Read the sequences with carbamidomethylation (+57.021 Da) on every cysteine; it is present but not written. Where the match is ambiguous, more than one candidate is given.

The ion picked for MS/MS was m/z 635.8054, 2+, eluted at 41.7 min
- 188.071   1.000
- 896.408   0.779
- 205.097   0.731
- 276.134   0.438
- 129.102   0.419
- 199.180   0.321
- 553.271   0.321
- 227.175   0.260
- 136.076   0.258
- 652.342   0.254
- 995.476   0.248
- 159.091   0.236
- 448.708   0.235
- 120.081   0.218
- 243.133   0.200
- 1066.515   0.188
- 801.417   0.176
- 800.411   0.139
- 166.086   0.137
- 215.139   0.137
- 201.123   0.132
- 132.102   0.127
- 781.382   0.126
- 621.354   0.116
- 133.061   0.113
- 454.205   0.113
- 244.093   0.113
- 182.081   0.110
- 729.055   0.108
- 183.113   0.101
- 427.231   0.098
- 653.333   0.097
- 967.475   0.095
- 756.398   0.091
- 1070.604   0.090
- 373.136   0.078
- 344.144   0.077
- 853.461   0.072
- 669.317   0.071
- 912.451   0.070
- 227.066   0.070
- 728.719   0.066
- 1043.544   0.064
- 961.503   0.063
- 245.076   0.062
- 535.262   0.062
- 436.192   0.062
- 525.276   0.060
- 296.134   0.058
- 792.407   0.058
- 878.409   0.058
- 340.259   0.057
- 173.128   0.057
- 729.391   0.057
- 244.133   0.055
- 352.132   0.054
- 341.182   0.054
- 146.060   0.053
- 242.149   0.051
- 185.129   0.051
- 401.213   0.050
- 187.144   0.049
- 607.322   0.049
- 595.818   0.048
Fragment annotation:
y1 +W	205.097
y2 +A	276.134
b3 +TGH	296.134
b5 +SA	454.205
b6 +V	553.271
b7 +V	652.342
b8 +E	781.382
b9 +D	896.408
b9 2+	448.708
b10 +V	995.476
b11 +A	1066.515
b5-H2O	436.192
b6-H2O	535.262
a6	525.276
internal VED	344.144
imm W	159.091
First choice: TGHSAVVEDVAW [99%]
Modified residues: none | Matched intensity: 40% | Species: Homo sapiens | Neutral mass: 1269.596 Da

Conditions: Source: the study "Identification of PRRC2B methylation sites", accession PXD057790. Sample: Homo sapiens. Recorded for this sample: strain: HEK 293T; extract: chymotrypsin digest. Protein digestion was performed with chymotrypsin. The instrument was Q Exactive, and the fragmentation method was HCD.